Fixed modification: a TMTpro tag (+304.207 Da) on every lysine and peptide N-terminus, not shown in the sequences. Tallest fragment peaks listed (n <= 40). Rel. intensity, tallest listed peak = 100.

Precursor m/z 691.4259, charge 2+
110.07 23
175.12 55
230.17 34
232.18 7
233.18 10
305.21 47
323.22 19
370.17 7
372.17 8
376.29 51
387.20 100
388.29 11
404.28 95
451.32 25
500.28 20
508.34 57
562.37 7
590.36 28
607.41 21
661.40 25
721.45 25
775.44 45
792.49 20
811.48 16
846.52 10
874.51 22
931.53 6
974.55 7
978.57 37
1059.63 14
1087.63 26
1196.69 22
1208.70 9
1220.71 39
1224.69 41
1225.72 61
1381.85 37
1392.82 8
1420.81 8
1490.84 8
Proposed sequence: VWANVGK
Certainty: 99%
PTMs: only the fixed ones
Formula: C52[13C]14H106N12[15N]4O15
Precursor error: -0.2 ppm
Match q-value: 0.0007
Organism: Homo sapiens
Precursor neutral mass: 1380.837 Da
Explained peaks: [(451.32, "y1"), (508.34, "y2"), (607.41, "y3"), (721.45, "y4"), (792.49, "y5"), (978.57, "y6"), (404.28, "b1"), (590.36, "b2"), (661.40, "b3"), (775.44, "b4"), (874.51, "b5"), (931.53, "b6"), (376.29, "a1"), (562.37, "a2"), (846.52, "a5"), (1381.85, "precursor"), (372.17, "int(WAN)"), (305.21, "intact tag")]

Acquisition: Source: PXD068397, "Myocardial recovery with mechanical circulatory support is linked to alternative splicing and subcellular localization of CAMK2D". The sample originates from Homo sapiens. Cleaved with trypsin. Measurements were performed with Q Exactive HF-X as the instrument. Fragment peaks have been charge-reduced to 1+ wherever their charge could be determined.